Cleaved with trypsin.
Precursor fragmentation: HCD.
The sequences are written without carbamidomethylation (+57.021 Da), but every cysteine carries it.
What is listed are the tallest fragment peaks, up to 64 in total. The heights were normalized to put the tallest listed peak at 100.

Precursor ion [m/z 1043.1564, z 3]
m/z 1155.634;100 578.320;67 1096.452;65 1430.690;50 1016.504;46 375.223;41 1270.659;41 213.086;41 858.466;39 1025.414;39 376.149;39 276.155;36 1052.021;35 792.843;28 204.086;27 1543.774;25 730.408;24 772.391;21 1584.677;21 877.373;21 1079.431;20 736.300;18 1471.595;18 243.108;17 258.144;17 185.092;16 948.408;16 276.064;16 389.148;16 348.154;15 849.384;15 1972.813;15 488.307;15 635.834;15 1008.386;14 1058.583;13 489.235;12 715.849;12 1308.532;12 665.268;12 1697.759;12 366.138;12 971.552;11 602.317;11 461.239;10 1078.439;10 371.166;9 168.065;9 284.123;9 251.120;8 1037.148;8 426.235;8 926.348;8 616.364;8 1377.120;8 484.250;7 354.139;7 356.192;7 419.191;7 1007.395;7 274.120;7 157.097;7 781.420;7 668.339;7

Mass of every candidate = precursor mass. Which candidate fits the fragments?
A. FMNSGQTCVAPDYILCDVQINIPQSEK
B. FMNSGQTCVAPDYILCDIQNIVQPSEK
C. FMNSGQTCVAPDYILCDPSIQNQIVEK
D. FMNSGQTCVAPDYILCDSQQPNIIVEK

(C)

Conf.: 0.99
Matched peaks: y2 276.155 | y3 375.223 | y4 488.307 | y5 616.364 | y6 730.408 | y7 858.466 | y8 971.552 | y9 1058.583 | y10 1155.634 | y10++ 578.320 | y11 1270.659 | y11++ 635.834 | y12 1430.690 | y12++ 715.849 | y13 1543.774 | y13++ 772.391 | y17++ 1016.504 | y18++ 1052.021 | b6 665.268 | b8 926.348 | b9 1025.414 | b10 1096.452 | b12 1308.532 | b13 1471.595 | b14 1584.677 | b15 1697.759 | b17 1972.813 | y2-H2O 258.144 | b9-H2O 1007.395 | b9-NH3 1008.386 | b10-H2O 1078.439 | b10-NH3 1079.431 | a2 251.120 | prec-H2O+++ 1037.148 | internal-PS-CO 157.097 | internal-PS 185.092 | internal-PD 213.086 | internal-QN 243.108 | internal-LC 274.120 | internal-CD 276.064 | internal-APD 284.123 | internal-IQN 356.192 | internal-QNQ 371.166 | internal-PDY 376.149 | internal-LCD 389.148 | internal-PSIQ 426.235 | internal-IQNQ 484.250 | internal-PDYI 489.235 | internal-PDYIL 602.317 | internal-PSIQNQ 668.339